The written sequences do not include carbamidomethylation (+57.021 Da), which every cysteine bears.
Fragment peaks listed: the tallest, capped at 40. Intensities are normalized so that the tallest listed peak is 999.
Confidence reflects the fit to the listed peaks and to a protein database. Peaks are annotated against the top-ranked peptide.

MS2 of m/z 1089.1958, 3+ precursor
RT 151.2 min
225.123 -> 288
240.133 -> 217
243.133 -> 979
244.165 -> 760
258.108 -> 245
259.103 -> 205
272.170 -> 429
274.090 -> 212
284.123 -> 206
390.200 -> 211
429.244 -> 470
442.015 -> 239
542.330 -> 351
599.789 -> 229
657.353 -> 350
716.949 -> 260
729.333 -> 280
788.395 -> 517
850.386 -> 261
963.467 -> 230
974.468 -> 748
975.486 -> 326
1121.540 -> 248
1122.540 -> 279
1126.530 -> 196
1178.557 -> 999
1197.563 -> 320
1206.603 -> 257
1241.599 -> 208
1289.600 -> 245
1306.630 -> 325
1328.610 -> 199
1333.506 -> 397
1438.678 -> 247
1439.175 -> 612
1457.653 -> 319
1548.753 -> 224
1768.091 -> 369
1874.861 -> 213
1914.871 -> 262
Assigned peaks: 244.17 y2 +PK, 429.24 y4 +GQ, 542.33 y5 +I, 657.35 y6 +D, 974.47 y8 +WM, 1121.54 y9 +F, 1178.56 y10 +G, 1306.63 y11 +Q, 1548.75 y13 +EL, 1438.68 y25^2, 243.13 b2 +EI, 390.20 b3 +F, 788.40 b7, 1289.60 y11-NH3, 225.12 b2-H2O, 258.11 internal QE, 1122.54 y9 13C, 1439.18 y25^2 13C
Peptide: EIFPVMAQEGHLYAMELQGFWMDIGQPK, probability 90%
Modified residues: none | Chemical formula: C150H221N35O41S3 | Monoisotopic mass: 3264.5446 Da | Source protein: mannose-1-phosphate guanylyltransferase (GMPPB, A0A671XWE4) | Residues: 201-228 | Organism: Sparus aurata | Observed mass: 3264.566 Da | Order not fixed by the main ion series: E1-I2, P4-A7, Q8-M15, E16-L17, W21-M22, G25-Q26, P27-K28

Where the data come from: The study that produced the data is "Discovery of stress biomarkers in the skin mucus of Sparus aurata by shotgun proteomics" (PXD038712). Source species: Sparus aurata. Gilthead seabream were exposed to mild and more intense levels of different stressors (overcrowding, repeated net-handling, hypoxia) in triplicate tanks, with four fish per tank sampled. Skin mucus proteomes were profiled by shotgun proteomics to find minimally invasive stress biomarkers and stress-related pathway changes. Recorded for this sample: material: skin mucus; treatment: hypoxia. Proteins were digested with trypsin. The spectra were recorded on Q Exactive.